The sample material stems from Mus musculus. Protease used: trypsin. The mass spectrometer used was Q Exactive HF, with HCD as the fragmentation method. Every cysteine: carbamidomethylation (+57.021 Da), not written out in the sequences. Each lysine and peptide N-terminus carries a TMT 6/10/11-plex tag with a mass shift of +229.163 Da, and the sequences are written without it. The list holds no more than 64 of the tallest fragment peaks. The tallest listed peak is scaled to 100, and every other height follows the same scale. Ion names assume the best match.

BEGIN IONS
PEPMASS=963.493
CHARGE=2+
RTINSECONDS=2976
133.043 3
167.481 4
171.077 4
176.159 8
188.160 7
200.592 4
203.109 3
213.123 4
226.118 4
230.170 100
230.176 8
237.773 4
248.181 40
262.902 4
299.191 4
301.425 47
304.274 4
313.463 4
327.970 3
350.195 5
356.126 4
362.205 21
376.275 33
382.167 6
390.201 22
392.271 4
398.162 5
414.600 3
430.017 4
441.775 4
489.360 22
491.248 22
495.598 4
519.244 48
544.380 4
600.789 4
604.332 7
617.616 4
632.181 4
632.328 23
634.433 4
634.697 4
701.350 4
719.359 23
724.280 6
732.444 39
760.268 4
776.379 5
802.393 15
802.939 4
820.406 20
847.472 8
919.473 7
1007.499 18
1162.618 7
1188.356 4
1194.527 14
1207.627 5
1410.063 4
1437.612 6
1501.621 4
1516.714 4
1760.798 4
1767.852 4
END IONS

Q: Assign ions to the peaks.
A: 133.043 is immonium C(cam), 230.170 is cleaved tag, 362.205 is a1, 376.275 is y1, 390.201 is b1, 489.360 is y2, 491.248 is a2, 519.244 is b2, 604.332 is a3, 632.328 is b3, 701.350 is b4-H2O, 719.359 is b4, 732.444 is y5, 802.393 is b5-H2O, 820.406 is b5, 847.472 is y6, 919.473 is b6, 1007.499 is y7, 1194.527 is b8, 1207.627 is y9, 1437.612 is b11

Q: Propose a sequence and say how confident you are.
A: CELSTVCDGGELK - 99%

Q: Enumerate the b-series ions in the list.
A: b1, b2, b3, b4, b5, b6, b8 and b11.